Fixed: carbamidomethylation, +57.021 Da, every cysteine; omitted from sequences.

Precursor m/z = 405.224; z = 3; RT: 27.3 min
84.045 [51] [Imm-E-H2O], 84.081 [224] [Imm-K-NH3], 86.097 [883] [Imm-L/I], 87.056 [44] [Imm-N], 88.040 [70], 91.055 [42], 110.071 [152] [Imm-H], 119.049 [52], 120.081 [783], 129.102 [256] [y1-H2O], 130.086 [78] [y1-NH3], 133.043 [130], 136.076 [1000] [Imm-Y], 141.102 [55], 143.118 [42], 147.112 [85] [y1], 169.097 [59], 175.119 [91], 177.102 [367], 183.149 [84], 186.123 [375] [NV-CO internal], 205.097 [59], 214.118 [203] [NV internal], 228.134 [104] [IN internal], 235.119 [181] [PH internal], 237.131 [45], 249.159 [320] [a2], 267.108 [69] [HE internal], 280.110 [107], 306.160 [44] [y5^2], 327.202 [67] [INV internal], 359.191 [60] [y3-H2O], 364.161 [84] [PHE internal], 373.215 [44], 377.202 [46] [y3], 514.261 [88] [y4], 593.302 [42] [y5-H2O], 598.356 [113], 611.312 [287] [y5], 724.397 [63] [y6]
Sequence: YINVIPHETK, firm, 99%
Chemical formula: C56H88N14O16; Theoretical neutral mass: 1212.6503 Da; Share of listed intensity explained: 69%; Cleavages seen: 5 of 9; From protein: Nitrate reductase (PHATRDRAFT_54983, B7G997); Residues: 312-321; Protein's organism: Phaeodactylum tricornutum

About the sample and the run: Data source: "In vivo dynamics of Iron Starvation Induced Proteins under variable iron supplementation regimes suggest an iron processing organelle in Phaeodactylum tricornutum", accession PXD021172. Species sampled: Phaeodactylum tricornutum. Recorded for this sample: material: cells. The protease here was trypsin. Instrument of acquisition: Q Exactive Plus.